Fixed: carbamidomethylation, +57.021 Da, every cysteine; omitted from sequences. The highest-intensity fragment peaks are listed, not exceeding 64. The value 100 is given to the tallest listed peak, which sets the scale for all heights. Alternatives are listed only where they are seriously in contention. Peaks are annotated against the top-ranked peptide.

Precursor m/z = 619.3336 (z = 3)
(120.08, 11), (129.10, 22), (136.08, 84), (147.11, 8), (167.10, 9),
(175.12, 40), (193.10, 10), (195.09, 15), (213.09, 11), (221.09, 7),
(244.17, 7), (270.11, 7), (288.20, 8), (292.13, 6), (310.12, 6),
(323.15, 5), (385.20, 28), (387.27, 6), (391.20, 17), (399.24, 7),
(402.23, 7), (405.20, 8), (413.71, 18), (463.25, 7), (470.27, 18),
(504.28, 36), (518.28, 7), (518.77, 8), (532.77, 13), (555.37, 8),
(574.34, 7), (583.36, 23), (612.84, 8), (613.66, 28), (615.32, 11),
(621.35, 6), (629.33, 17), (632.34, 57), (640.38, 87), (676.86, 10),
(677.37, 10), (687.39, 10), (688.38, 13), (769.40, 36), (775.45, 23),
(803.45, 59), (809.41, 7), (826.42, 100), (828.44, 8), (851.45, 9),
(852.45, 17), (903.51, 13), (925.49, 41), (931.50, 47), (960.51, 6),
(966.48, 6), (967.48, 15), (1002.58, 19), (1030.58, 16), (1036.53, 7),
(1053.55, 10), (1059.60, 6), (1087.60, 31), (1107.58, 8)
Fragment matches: y1 175.12; y3 391.20; y4 504.28; y5 632.34; y6 769.40; y6++ 385.20; y7 826.42; y7++ 413.71; y8 925.49; y8++ 463.25; y9 1053.55; b3 399.24; b4 470.27; b5 583.36; b6 640.38; b7 803.45; b7++ 402.23; b8 931.50; b9 1030.58; b10 1087.60; b11++ 612.84; b12++ 676.86; y5-NH3 615.32; y7-NH3++ 405.20; y9-NH3 1036.53; a7 775.45; a8 903.51; a9 1002.58; a10 1059.60; precursor-NH3+++ 613.66; internal-GH-CO 167.10; internal-GY-CO 193.10; internal-GH 195.09; internal-GY 221.09; internal-YQ 292.13; internal-GHQ 323.15; Y immonium 136.08; b12++ iso1 677.37
Proposed sequence: RIEAIGYQVGHQLSER (prob. 99%)
Calculated mass: 1854.9700 Da | Precursor mass error: +4.8 ppm | Share of listed intensity explained: 79% | Bond coverage: 12 of 15 | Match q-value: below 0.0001 | Neutral mass: 1854.979 Da | Stretches of unproven order: R1-E3, S14-E15

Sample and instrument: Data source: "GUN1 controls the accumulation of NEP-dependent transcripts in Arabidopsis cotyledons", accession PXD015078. The biological source of the sample is Arabidopsis thaliana. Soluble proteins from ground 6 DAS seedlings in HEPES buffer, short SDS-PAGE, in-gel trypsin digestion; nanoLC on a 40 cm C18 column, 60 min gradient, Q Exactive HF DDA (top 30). Conditions of this sample: strain: Col-0; genotype: wild type; material: seedlings (cotyledons); treatment: lincomycin; time: 6 days after sowing; extract: soluble protein fraction. The peptides come from proteins digested with trypsin.